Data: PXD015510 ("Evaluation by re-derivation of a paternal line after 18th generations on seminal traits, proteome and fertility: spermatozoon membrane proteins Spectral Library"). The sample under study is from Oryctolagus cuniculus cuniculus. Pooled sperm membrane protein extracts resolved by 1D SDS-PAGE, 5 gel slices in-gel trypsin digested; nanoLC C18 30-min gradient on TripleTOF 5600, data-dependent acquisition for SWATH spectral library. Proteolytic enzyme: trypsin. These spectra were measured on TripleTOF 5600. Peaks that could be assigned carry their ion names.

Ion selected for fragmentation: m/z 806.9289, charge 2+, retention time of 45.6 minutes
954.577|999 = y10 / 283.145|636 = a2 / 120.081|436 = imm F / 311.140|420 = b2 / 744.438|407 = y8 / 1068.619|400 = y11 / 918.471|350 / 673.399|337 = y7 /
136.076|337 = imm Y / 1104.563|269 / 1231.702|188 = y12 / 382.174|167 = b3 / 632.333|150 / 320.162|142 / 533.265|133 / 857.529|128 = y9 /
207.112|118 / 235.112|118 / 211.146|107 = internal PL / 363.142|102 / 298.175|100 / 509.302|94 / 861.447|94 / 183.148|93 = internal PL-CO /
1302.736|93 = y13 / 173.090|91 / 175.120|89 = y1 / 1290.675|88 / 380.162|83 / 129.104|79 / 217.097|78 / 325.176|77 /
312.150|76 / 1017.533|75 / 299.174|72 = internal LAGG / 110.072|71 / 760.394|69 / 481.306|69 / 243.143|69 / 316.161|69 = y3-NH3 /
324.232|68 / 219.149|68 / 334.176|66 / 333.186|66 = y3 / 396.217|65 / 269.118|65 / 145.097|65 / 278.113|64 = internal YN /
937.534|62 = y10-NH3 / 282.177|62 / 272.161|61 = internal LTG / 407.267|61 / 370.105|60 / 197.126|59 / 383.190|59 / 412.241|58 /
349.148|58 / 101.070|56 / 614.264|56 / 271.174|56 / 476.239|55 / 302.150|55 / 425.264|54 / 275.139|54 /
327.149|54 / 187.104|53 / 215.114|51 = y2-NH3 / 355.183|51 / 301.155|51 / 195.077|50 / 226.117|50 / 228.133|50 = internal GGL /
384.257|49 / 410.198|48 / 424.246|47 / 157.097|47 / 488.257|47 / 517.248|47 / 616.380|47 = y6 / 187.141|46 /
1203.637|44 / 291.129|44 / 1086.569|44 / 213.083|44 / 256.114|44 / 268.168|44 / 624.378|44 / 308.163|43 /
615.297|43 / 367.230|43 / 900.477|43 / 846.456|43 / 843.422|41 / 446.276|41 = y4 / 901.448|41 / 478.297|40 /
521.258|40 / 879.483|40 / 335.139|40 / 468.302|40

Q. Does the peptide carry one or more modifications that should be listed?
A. No.

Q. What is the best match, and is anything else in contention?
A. FYAYNPLAGGLLTGR
Assignment confidence: confident

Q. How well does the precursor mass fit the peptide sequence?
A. With a calculated m/z of 806.9277, the error comes to +1.4 ppm.

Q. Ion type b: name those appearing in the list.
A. b2 and b3.